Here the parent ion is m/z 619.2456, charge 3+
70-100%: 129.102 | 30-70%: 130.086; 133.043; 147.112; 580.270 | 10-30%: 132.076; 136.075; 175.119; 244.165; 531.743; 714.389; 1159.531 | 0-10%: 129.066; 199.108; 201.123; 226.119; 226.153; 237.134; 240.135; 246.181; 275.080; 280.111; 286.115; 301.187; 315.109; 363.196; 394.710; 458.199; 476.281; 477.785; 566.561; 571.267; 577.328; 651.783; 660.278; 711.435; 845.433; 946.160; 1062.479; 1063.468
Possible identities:
* NC[Carbamidomethyl]FDC[Carbamidomethyl]PGC[Carbamidomethyl]MHTLSTR, probability 99%
Chemical formula: C73H114N24O25S4 | Calculated monoisotopic mass: 1854.7270 Da | Explained intensity: 39% | Observed mass: 1854.715 Da | Residues whose order the peaks leave open: N1-C2, F3-D4, G7-C8, S13-T14
Fragment assignments:
| m/z | ion |
|---|---|
| 133.04 | imm(C(cam)) |
| 580.27 | y10²⁺ |
| 714.39 | y6 |
| 1159.53 | y10 |
| 531.74 | y9²⁺ |
| 175.12 | y1 |
| 315.11 | internal-C[Carbamidomethyl]PG |
| 577.33 | y5 |
| 275.08 | b2 |
| 571.27 | y10-H2O²⁺ |
| 1062.48 | y9 |
| 363.20 | y3 |
| 845.43 | y7 |
| 660.28 | y11²⁺ |
| 476.28 | y4 |

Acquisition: Source species: Homo sapiens. Experimental condition: clinical group: rheumatoid arthritis; material: CD4+ T cells; method: LC-MS/MS Q Exactive. Fragmentation used: HCD.